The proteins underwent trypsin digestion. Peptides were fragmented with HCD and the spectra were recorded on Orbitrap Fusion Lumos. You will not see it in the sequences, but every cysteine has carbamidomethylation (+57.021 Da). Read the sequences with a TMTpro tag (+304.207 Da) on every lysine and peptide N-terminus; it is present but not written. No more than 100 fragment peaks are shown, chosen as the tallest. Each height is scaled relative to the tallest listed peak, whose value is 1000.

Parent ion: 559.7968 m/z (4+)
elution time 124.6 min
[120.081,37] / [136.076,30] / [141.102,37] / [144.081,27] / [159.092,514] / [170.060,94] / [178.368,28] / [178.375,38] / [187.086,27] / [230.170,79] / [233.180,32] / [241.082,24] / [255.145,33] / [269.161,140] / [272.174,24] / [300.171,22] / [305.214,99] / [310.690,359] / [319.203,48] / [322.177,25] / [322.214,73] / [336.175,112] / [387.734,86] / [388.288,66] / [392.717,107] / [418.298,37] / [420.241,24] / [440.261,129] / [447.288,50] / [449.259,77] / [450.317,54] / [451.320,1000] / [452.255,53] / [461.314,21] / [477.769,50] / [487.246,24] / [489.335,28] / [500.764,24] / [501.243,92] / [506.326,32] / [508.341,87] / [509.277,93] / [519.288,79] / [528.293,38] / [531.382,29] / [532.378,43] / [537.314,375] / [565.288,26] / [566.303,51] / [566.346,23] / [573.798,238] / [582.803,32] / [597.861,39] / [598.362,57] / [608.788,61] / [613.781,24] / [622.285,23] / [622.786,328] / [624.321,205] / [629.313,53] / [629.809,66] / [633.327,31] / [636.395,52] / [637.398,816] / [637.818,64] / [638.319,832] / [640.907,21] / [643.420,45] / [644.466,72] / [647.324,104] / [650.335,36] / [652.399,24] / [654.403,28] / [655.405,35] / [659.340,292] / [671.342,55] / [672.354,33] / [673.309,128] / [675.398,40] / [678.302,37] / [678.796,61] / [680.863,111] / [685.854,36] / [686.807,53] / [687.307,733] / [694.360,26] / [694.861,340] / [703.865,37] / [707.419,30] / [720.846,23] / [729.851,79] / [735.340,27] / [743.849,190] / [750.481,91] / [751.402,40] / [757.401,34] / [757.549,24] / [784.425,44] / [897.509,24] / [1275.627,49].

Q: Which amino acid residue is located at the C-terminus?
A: K, lysine.

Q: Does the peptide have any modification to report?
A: Yes. What should be reported: phosphorylation on S3.

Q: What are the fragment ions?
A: 159.092 [Imm-W] | 272.174 [internal-LW-CO] | 300.171 [internal-LW] | 305.214 [intact tag] | 310.690 [y2-NH3++] | 319.203 [y2++] | 322.214 [b3-H3PO4++] | 387.734 [b4-H3PO4++] | 451.320 [y1+] | 452.255 [b5-H3PO4++] | 461.314 [b1+] | 501.243 [b5++] | 509.277 [b6-H3PO4++] | 573.798 [b7-H3PO4++] | 613.781 [b7-H2O++] | 622.786 [b7++] | 637.398 [y2+] | 638.319 [b8-H3PO4++] | 643.420 [b3-H3PO4+] | 678.302 [b8-H2O++] | 678.796 [b8-NH3++] | 687.307 [b8++] | 694.861 [b9-H3PO4++] | 735.340 [b9-NH3++] | 743.849 [b9++] | 750.481 [y3+] | 751.402 [b10-H3PO4++] | 1275.627 [b8-H3PO4+]

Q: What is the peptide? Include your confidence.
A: {"RLS(+79.97)MENEELLWK": "99%"}